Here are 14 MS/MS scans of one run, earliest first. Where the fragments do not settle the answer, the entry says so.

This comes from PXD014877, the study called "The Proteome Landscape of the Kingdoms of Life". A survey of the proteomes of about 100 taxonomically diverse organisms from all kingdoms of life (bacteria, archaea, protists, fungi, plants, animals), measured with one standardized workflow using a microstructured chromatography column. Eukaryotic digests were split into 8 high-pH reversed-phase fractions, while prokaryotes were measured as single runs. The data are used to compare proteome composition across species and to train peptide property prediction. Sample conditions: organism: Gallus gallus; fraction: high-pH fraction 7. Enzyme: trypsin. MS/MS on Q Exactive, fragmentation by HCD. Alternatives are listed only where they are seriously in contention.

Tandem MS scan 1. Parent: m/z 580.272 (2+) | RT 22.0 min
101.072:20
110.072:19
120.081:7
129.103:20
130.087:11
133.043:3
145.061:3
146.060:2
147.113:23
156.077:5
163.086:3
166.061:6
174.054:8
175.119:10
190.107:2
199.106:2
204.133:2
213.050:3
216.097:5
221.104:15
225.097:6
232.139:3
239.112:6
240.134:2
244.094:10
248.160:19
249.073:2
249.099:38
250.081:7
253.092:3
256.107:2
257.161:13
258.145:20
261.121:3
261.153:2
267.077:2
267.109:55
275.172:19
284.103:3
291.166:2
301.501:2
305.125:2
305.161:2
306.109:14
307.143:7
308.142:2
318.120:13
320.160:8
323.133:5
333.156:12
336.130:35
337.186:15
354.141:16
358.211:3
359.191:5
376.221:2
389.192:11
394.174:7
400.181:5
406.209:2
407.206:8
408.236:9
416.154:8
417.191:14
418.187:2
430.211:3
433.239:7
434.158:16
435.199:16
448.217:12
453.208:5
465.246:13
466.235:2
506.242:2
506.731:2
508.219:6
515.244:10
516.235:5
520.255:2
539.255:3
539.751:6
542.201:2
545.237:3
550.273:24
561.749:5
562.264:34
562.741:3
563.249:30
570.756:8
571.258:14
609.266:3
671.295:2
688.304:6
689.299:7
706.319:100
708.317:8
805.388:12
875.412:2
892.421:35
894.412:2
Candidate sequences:
  EHSVPTNSC[Carbamidomethyl]K isolated at M+1 0.90
Elemental formula: C46H75N15O18S; Bonds covered: 9 of 9; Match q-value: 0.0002; Protein's organism: Gallus gallus; Observed mass: 1158.529 Da (M+1 peak)
Fragment annotation: immonium H at 110.072 | y1-H2O at 129.103 | y1-NH3 at 130.087 | immonium C(cam) at 133.043 | y1 at 147.113 | internal PT at 199.106 | internal TN at 216.097 | internal HS at 225.097 | a2 at 239.112 | b2-H2O at 249.099 | b2 at 267.109 | y2 at 307.143 | b3-H2O at 336.130 | b3 at 354.141 | y3 at 394.174 | internal PTNS at 400.181 | b8-NH3^2 at 418.187 | b4-H2O at 435.199 | b4 at 453.208 | y9-H2O^2 at 506.242 | y9-NH3^2 at 506.731 | y4 at 508.219 | y9^2 at 515.244 | parent-H2O^2 at 570.756 | parent-NH3^2 at 571.258 | y5 at 609.266 | y6-H2O at 688.304 | y6-NH3 at 689.299 | y6 at 706.319 | y7 at 805.388 | y8 at 892.421

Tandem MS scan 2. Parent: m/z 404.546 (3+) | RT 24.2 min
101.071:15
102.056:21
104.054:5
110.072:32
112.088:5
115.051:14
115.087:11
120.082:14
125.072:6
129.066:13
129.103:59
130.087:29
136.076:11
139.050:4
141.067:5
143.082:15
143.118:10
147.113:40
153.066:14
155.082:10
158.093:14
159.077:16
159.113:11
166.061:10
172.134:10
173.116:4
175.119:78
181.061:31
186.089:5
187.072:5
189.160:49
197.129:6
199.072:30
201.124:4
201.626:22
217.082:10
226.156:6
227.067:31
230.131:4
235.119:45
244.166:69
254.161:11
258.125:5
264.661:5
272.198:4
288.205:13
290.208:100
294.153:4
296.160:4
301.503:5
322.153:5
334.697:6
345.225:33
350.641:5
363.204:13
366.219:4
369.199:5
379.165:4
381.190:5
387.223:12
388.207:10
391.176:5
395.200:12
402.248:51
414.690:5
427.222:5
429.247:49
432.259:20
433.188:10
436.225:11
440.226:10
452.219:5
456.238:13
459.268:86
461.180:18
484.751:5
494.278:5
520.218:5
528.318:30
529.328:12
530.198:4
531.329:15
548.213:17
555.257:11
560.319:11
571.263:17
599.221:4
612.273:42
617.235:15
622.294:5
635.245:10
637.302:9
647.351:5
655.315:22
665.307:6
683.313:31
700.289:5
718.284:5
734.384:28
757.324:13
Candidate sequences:
  RPGEDGAVGQPK isolated at M+1 0.99
Elemental formula: C50H83N17O18; Bonds covered: 8 of 11; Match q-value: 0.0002; Observed mass: 1210.616 Da (M+1 peak)
Fragment annotation: immonium Q at 101.071 | immonium E at 102.056 | immonium R-NH3 at 112.088 | y1-H2O at 129.103 | y1-NH3 at 130.087 | y1 at 147.113 | y2-H2O at 226.156 | y2 at 244.166 | b2 at 254.161 | y5^2 at 264.661 | b3-NH3 at 294.153 | y4 at 429.247 | b4 at 440.226 | y5 at 528.318 | b5 at 555.257 | b6 at 612.273 | a7 at 655.315 | b7-H2O at 665.307 | b7 at 683.313

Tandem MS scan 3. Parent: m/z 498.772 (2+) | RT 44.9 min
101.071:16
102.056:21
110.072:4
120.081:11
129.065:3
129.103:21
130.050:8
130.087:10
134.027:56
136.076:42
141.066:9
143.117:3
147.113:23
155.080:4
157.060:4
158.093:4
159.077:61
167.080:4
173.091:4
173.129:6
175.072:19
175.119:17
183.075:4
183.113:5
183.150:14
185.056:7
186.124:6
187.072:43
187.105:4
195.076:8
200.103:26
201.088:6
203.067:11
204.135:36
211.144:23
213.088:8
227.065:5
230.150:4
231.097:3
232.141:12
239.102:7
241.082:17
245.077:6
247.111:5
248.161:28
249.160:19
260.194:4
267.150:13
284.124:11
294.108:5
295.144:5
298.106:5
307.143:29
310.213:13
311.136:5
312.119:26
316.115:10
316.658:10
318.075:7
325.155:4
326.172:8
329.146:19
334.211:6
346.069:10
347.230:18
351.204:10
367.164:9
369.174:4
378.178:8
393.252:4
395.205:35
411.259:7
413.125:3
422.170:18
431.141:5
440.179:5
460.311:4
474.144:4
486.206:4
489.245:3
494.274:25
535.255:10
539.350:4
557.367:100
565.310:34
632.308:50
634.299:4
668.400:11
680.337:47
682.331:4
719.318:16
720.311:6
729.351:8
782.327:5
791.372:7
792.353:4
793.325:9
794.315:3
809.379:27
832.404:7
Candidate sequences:
  EE[Dehydrated]AQPIVTK 0.50
  E[Dehydrated]EAQPIVTK 0.40
The fragments leave the site open.
Observed mass: 995.529 Da
Fragment annotation (top candidate): immonium Q at 101.071 | a1 at 102.056 | y1-H2O at 129.103 | y1-NH3 at 130.087 | y1 at 147.113 | a2 at 213.088 | y2-H2O at 230.150 | b2 at 241.082 | y2 at 248.161 | a3 at 284.124 | b3-H2O at 294.108 | internal PIV at 310.213 | internal E[Dehydrated]AQ at 311.136 | b3 at 312.119 | y6-H2O^2 at 334.211 | y3 at 347.230 | internal PIVT at 411.259 | b4-H2O at 422.170 | b4 at 440.179 | y4 at 460.311 | y5 at 557.367 | b6-H2O at 632.308 | y6-NH3 at 668.400

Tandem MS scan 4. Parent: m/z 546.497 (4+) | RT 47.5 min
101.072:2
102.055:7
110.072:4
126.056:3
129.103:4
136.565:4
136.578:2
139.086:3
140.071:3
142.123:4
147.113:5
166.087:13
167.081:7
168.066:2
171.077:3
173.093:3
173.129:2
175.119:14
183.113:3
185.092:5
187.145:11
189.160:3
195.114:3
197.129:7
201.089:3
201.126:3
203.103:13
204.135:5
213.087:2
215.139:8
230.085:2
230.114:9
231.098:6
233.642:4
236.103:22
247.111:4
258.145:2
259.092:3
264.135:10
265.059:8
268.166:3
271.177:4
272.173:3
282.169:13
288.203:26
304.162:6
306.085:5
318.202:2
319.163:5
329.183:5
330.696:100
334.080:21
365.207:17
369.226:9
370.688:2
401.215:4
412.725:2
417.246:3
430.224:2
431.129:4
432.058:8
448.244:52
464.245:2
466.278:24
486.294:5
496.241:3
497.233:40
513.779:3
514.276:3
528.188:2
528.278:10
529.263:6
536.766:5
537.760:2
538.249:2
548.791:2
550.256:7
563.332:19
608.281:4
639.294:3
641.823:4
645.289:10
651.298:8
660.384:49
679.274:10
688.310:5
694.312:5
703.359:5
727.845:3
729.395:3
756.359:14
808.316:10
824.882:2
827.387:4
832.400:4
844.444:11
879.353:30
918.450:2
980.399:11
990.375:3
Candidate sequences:
  TEESSHGGDADRLPAEEPER isolated at M+1 0.90
Elemental formula: C87H136N28O38; Bonds covered: 12 of 19; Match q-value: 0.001; Protein's organism: Gallus gallus; Observed mass: 2181.959 Da (M+1 peak)
Fragment annotation: immonium E at 102.055 | immonium H at 110.072 | y1 at 175.119 | a2 at 203.103 | b2-H2O at 213.087 | b2 at 231.098 | y2 at 304.162 | y3 at 401.215 | y9^2 at 548.791 | y15^3 at 550.256 | y17^3 at 608.281 | y11^2 at 641.823 | y18^3 at 651.298 | y19^3 at 694.312 | y13^2 at 727.845 | y14^2 at 756.359 | y15^2 at 824.882 | y7 at 827.387

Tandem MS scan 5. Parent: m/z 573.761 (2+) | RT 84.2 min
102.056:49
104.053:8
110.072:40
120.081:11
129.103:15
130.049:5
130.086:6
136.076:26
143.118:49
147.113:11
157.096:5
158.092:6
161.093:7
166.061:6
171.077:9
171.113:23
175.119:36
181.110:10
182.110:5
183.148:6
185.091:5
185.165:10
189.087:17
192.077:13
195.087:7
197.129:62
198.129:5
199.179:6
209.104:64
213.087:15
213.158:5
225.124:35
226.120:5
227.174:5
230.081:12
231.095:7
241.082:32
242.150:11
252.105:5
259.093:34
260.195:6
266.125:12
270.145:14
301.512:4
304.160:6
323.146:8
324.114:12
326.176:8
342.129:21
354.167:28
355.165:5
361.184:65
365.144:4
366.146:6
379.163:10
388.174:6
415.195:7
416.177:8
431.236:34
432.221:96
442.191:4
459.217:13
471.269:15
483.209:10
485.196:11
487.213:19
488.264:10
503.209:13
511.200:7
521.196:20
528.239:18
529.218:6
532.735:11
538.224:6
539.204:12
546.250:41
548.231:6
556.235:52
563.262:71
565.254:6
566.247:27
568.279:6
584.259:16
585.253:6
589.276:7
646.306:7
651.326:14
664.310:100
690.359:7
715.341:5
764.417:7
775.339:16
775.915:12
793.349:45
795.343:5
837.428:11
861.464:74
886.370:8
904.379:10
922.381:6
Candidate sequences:
  ELE[Dehydrated]ETMAGER 0.65
  E[Dehydrated]LEETMAGER 0.20
The fragments leave the site open.
Observed mass: 1145.507 Da
Fragment annotation (top candidate): a1 at 102.056 | immonium M at 104.053 | y1-NH3 at 158.092 | y1 at 175.119 | b2-H2O at 225.124 | y2 at 304.160 | internal E[Dehydrated]ET at 342.129 | b3 at 354.167 | y3 at 361.184 | y7-H2O^2 at 388.174 | y4-NH3 at 415.195 | y4 at 432.221 | b4 at 483.209 | y5 at 563.262 | b5-H2O at 566.247 | b5 at 584.259 | y6 at 664.310 | y7-H2O at 775.339 | y7 at 793.349 | y8-H2O at 886.370 | y8 at 904.379

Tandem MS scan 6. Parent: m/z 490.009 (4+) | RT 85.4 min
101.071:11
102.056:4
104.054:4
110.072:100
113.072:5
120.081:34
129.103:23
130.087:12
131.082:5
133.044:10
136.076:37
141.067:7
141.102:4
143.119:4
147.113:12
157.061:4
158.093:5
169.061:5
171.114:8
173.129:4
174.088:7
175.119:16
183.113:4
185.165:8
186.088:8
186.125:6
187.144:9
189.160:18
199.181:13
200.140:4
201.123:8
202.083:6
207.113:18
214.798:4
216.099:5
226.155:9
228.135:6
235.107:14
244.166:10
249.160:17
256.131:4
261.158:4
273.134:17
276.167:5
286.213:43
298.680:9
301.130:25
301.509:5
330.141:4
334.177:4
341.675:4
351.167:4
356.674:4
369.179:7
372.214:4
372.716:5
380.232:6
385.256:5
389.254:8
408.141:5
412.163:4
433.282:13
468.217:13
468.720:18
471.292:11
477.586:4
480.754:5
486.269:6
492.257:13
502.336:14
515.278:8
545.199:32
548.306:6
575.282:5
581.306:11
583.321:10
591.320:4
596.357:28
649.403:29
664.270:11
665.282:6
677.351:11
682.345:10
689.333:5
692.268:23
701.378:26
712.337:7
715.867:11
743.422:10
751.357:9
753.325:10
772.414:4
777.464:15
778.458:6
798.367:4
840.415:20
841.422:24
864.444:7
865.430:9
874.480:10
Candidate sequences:
  ANEVISK[Carbamidomethyl]LYAVHQEGNK 0.65
Observed mass: 1956.007 Da
Fragment annotation: immonium Q at 101.071 | immonium E at 102.056 | immonium H at 110.072 | y1-H2O at 129.103 | y1-NH3 at 130.087 | y2^2 at 131.082 | immonium Y at 136.076 | y1 at 147.113 | a2 at 158.093 | b2-NH3 at 169.061 | b2 at 186.088 | y2 at 261.158 | internal YAV at 334.177 | y6^2 at 356.674 | y12^3 at 477.586 | y13^3 at 515.278 | y14^3 at 548.306 | y5 at 575.282 | y15^3 at 591.320 | y6 at 712.337 | y12^2 at 715.867 | y13^2 at 772.414 | b15-NH3^2 at 840.415 | y8-H2O at 864.444 | y8-NH3 at 865.430

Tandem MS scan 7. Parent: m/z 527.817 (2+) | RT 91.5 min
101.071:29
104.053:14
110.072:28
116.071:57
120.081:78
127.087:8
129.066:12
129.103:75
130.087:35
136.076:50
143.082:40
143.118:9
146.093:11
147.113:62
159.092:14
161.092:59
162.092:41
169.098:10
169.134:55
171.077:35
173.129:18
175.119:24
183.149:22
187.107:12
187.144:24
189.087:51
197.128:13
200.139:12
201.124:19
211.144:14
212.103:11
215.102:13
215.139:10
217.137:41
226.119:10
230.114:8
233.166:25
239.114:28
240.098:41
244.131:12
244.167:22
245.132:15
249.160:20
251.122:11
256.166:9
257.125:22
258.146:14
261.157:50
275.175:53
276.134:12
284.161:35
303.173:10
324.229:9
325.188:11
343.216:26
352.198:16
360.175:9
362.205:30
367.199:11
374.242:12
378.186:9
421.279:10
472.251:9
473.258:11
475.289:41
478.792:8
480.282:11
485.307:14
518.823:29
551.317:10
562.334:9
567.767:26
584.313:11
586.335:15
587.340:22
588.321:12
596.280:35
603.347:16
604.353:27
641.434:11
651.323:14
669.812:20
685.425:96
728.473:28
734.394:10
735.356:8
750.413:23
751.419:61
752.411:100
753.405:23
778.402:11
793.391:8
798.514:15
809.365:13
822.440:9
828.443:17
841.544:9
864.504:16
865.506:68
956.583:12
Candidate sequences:
  QQIPILSQK 0.99
Elemental formula: C47H83N13O14; Bonds covered: 6 of 8; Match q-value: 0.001; Protein's organism: Gallus gallus; Observed mass: 1053.619 Da
Fragment annotation: a1 at 101.071 | y1-H2O at 129.103 | y1-NH3 at 130.087 | y1 at 147.113 | b2-H2O at 239.114 | b2-NH3 at 240.098 | b2 at 257.125 | y2-NH3 at 258.146 | y2 at 275.175 | internal IPI at 324.229 | y6^2 at 343.216 | b3-H2O at 352.198 | y3 at 362.205 | y4 at 475.289 | b5-H2O at 562.334 | y6 at 685.425 | y7 at 798.514

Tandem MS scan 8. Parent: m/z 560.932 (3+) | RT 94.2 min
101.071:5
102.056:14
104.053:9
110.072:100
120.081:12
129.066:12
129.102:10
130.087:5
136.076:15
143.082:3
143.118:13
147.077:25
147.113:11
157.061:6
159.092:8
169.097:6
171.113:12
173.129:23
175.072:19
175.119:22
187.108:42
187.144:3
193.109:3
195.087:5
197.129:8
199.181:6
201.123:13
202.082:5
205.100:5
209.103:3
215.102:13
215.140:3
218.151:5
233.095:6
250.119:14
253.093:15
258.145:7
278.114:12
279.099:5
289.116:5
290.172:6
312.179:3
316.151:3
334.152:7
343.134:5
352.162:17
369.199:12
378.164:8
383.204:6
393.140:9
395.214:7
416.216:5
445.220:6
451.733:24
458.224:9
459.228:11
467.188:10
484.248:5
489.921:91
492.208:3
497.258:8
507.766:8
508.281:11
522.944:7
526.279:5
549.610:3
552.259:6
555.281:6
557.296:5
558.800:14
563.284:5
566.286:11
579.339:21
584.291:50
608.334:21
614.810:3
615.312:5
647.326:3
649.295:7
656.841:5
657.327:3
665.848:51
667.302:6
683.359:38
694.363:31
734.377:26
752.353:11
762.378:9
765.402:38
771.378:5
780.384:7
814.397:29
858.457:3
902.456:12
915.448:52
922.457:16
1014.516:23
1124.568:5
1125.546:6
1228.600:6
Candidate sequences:
  SSNYDVVTMVSQGHR isolated at M+1 0.99
Elemental formula: C69H110N22O25S; Bonds covered: 13 of 14; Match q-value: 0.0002; Observed mass: 1679.774 Da (M+1 peak)
Fragment annotation: immonium Q at 101.071 | immonium M at 104.053 | immonium H at 110.072 | immonium Y at 136.076 | a2 at 147.077 | b2-H2O at 157.061 | b2 at 175.072 | y1 at 175.119 | b3 at 289.116 | y2 at 312.179 | y3 at 369.199 | internal YDV at 378.164 | internal NYD at 393.140 | y8^2 at 458.224 | internal NYDV at 492.208 | y4 at 497.258 | y9^2 at 507.766 | y10^2 at 557.296 | y5-H2O at 566.286 | y5 at 584.291 | y11^2 at 614.810 | y11^2 13C at 615.312 | y6 at 683.359 | y7 at 814.397 | y8 at 915.448 | y9 at 1014.516 | y11 at 1228.600

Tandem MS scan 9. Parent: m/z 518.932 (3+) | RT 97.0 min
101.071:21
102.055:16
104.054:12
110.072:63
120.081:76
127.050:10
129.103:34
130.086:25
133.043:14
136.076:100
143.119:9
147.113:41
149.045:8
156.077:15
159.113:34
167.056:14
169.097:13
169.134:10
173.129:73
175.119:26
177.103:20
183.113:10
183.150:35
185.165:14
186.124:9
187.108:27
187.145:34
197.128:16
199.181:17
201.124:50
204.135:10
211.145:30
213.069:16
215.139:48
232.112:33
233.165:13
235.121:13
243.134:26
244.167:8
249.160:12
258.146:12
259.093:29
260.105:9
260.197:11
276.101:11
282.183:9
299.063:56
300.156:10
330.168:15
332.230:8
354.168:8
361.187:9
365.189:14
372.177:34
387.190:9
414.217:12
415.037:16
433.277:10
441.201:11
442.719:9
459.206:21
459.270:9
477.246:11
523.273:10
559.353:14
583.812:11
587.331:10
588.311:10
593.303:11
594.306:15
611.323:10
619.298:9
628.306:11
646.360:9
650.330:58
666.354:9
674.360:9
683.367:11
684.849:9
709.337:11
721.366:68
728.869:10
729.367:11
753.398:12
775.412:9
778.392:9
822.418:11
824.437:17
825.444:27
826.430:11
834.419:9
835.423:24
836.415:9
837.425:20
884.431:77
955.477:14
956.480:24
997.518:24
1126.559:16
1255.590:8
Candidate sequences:
  VSLEEIYAGC[Carbamidomethyl]TK[Carbamidomethyl]K 0.75
Observed mass: 1553.774 Da
Fragment annotation: immonium E at 102.055 | y1-H2O at 129.103 | y1-NH3 at 130.086 | immonium C(cam) at 133.043 | immonium Y at 136.076 | y1 at 147.113 | a2 at 159.113 | b2-H2O at 169.097 | b2 at 187.108 | b3-H2O at 282.183 | internal SLE at 330.168 | y2 at 332.230 | internal LEE-H2O at 354.168 | y6^2 at 361.187 | internal LEE at 372.177 | y3 at 433.277 | y7^2 at 442.719 | internal SLEE at 459.206 | y4 at 593.303 | y10-H2O^2 at 619.298 | y10^2 at 628.306 | y5 at 650.330 | y11^2 at 684.849 | y6 at 721.366 | b7 at 834.419 | y7 at 884.431 | y8 at 997.518 | y9 at 1126.559 | y10 at 1255.590

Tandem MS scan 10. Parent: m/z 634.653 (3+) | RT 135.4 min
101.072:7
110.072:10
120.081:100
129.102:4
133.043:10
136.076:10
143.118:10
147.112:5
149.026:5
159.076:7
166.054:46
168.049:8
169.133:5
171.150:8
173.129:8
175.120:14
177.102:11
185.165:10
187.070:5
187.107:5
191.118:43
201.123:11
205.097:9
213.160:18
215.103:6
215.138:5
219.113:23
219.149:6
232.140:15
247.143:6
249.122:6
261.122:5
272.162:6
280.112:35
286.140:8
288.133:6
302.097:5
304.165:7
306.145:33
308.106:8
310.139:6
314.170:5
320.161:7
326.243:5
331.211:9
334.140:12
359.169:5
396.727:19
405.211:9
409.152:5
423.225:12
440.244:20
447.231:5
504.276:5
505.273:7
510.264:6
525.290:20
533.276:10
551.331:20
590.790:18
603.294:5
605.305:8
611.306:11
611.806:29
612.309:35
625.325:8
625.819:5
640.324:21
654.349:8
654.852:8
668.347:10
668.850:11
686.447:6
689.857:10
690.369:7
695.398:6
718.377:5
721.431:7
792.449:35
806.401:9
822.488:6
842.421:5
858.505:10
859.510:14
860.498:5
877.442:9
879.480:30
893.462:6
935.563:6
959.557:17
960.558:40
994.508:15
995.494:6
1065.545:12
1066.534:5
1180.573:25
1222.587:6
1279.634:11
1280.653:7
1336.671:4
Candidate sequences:
  AFTGFVVDADSPGIH[Carbamidomethyl]VGR 0.90
Elemental formula: C85H128N24O26; Bonds covered: 14 of 17; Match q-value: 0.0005; Protein's organism: Gallus gallus; Observed mass: 1900.937 Da
Fragment annotation: immonium H at 110.072 | immonium F at 120.081 | y1 at 175.120 | a2 at 191.118 | b2 at 219.113 | y2 at 232.140 | internal VDA at 286.140 | internal FTG-H2O at 288.133 | internal DAD at 302.097 | internal GFV at 304.165 | internal FTG at 306.145 | internal VVD at 314.170 | b3 at 320.161 | y3 at 331.211 | b4-H2O at 359.169 | y7^2 at 396.727 | internal TGFV at 405.211 | y8^2 at 440.244 | y4 at 525.290 | y10^2 at 533.276 | y11^2 at 590.790 | b6-H2O at 605.305 | y12^2 at 640.324 | y13^2 at 689.857 | y6 at 695.398 | y7 at 792.449 | y16^2 at 842.421 | y8 at 879.480 | y9 at 994.508 | y10 at 1065.545 | y11 at 1180.573 | y12 at 1279.634

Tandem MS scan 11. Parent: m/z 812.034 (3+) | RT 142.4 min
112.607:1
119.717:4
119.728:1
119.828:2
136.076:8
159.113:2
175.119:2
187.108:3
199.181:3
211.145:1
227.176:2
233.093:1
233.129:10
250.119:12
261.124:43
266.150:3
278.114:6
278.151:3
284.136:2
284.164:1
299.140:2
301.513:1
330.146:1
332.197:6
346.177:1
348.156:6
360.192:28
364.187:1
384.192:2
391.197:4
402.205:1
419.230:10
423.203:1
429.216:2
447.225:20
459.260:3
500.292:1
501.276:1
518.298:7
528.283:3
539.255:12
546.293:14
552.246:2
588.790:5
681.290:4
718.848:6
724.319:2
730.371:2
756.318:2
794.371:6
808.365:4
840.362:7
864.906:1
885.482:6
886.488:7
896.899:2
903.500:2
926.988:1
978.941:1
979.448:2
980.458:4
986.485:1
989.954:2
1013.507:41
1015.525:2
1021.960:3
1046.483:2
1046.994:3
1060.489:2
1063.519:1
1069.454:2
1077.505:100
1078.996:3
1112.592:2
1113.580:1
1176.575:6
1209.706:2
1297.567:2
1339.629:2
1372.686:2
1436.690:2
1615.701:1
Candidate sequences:
  NYLSYLPAHDC[Carbamidomethyl]SAFETEIM[Oxidation]R isolated at M+1 0.60
Observed mass: 2433.080 Da (M+1 peak)
Fragment annotation: immonium Y at 136.076 | y1 at 175.119 | a2 at 250.119 | b2 at 278.114 | b3 at 391.197 | y12-CH4SO^2 at 724.319 | y6-CH4SO at 730.371 | y12^2 at 756.318 | y6 at 794.371 | y14-CH4SO^2 at 808.365 | y14^2 at 840.362 | y15-CH4SO^2 at 864.906 | y15^2 at 896.899 | y17-CH4SO^2 at 989.954 | y17^2 at 1021.960

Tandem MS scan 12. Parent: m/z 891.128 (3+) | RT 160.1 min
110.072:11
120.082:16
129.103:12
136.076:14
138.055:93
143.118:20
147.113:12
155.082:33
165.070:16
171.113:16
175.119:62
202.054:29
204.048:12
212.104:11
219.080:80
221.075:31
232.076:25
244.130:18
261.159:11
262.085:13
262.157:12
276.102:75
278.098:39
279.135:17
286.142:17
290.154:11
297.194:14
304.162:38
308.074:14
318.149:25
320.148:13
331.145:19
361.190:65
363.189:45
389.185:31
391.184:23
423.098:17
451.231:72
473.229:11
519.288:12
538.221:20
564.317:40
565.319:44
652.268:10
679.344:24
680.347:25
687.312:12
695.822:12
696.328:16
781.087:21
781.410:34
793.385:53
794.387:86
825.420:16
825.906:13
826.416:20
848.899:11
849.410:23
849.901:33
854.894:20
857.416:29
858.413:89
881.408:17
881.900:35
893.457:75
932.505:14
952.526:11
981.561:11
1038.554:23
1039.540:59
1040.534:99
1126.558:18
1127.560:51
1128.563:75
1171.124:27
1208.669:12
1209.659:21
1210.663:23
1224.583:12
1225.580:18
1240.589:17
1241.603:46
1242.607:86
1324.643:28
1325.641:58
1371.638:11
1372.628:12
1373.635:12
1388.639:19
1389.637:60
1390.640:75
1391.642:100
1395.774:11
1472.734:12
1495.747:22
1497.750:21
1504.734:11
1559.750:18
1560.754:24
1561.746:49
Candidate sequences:
  C[Carbamidomethyl]AVPVGSHPVLPTGIHLQEDFLER 0.75
Observed mass: 2670.362 Da
Fragment annotation: immonium H at 110.072 | immonium F at 120.082 | y1 at 175.119 | b2 at 232.076 | y2 at 304.162 | b3 at 331.145 | y4 at 564.317 | y5 at 679.344 | y21^3 at 781.087 | b18^2 at 932.505 | y21^2 at 1171.124

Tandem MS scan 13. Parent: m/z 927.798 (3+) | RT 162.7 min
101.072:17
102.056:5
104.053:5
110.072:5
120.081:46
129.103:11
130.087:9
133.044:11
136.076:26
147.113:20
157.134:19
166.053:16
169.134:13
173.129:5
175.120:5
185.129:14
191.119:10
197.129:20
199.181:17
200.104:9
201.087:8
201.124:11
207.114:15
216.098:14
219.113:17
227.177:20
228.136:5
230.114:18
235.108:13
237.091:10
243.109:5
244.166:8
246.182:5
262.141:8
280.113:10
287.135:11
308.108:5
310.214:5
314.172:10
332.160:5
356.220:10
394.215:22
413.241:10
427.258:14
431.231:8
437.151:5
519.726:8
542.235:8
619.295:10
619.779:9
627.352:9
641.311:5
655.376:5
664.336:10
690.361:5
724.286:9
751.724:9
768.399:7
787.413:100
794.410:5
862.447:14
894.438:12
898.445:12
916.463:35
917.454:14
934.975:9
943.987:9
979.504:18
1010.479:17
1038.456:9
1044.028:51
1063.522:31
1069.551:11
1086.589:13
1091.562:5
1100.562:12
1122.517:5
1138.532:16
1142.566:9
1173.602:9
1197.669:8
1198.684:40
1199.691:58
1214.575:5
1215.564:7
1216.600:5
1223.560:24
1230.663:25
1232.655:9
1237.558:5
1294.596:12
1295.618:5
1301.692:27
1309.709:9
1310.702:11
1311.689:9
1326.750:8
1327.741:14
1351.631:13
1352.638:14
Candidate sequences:
  ILNSAQLSNQMEVGGVQNTMTGMLDK isolated at M+2 0.85
Elemental formula: C114H195N33O41S3; Bonds covered: 11 of 25; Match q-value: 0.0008; Observed mass: 2780.372 Da (M+2 peak)
Fragment annotation: immonium Q at 101.072 | immonium E at 102.056 | immonium M at 104.053 | y1-H2O at 129.103 | y1-NH3 at 130.087 | y1 at 147.113 | a2 at 199.181 | b2 at 227.177 | y2 at 262.141 | y11^2 at 619.295 | b6 at 627.352 | y6 at 664.336 | y9 at 1010.479 | b10 at 1069.551 | y10 at 1138.532 | y12 at 1294.596 | y13 at 1351.631 | y13 13C at 1352.638

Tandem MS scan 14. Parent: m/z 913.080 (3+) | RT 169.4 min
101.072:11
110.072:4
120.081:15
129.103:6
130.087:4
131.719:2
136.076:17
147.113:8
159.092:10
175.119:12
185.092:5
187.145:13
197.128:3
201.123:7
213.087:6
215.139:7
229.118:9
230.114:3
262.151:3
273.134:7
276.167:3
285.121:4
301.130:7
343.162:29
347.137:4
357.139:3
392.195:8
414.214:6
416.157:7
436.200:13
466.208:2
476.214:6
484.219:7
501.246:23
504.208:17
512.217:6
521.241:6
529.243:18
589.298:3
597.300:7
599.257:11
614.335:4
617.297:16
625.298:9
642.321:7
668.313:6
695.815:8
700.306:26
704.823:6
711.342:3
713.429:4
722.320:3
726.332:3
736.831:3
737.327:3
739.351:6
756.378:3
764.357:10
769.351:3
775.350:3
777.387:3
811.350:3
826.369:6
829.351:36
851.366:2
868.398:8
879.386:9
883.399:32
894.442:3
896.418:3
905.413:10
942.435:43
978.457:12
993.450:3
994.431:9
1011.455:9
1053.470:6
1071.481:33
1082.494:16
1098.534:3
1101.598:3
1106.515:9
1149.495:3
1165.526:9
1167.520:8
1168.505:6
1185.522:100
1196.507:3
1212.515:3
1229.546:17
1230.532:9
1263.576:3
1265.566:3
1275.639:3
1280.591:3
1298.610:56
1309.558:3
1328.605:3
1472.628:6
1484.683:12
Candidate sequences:
  DPSGFIFDVQSNTVM[Oxidation]AQGGTFENMK isolated at M+1 0.98
Elemental formula: C118H178N30O41S2; Bonds covered: 19 of 24; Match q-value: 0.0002; Protein's organism: Gallus gallus; Observed mass: 2736.218 Da (M+1 peak)
Fragment annotation: immonium Q at 101.072 | immonium F at 120.081 | y1-H2O at 129.103 | y1-NH3 at 130.087 | y1 at 147.113 | a2 at 185.092 | b2 at 213.087 | internal DVQ at 343.162 | internal M[Oxidation]AQ at 347.137 | b4 at 357.139 | y3 at 392.195 | a5 at 476.214 | b5 at 504.208 | y4 at 521.241 | a6 at 589.298 | b6 at 617.297 | y5 at 668.313 | b7 at 764.357 | y6 at 769.351 | y7 at 826.369 | b8 at 879.386 | y8 at 883.399 | b9 at 978.457 | y9-H2O at 993.450 | y9-NH3 at 994.431 | y9 at 1011.455 | y10 at 1082.494 | b10 at 1106.515 | y11-CH4SO at 1165.526 | y11-NH3 at 1212.515 | y11 at 1229.546 | y12 at 1328.605